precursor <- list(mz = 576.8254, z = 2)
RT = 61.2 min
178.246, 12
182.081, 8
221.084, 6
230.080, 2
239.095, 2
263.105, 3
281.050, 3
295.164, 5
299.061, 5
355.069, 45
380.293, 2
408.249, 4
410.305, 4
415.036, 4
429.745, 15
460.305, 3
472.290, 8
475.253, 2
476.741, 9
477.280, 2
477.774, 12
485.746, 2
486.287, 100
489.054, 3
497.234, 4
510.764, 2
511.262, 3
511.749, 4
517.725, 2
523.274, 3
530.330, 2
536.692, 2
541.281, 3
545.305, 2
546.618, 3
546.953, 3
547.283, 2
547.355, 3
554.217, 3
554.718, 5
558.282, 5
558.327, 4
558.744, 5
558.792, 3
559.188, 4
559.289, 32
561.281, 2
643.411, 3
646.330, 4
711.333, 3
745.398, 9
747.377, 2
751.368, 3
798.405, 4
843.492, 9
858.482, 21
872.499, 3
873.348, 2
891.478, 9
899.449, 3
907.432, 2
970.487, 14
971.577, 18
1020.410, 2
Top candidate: NRVIFDLIY
Estimated probability: 0.85
Lower-ranked matches: -
Modified residues: none; Molecular formula: C55H85N13O14; Calculated mass: 1151.6339 Da; Precursor error: +2.0 ppm; Intensity explained: 38%; Bonds covered: 4 of 8; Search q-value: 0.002; Observed mass: 1151.636 Da; Order not shown by the fragments: N1-F5
Peak annotations: 182.08 (y1), 295.16 (y2), 408.25 (y3), 523.27 (y4), 745.40 (b6), 858.48 (b7), 429.75 (b7++), 486.29 (b8++), 477.28 (b8-H2O++), 477.77 (b8-NH3++), 475.25 (int. VIFD)

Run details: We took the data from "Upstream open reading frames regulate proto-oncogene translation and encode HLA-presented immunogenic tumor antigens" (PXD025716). The sample under study is from Homo sapiens. HLA class I immunoaffinity purification with pan-HLA antibody W6/32 from CD34-enriched progenitor cells; peptides separated on 25 cm PepMap nano-LC column, 90 min gradient, Orbitrap Fusion Lumos, data-dependent top-speed CID, m/z 400–650. Sample conditions: material: CD34-enriched hematopoietic progenitor cells from mobilized blood; clinical group: benign (no hematological malignancy); extract: HLA class I peptides (W6/32 immunoaffinity); method: nano-LC-MS/MS, Orbitrap Fusion Lumos, CID, positive. The peptides under study were measured in the absence of a protease digestion step. Note that fragmentation was by CID.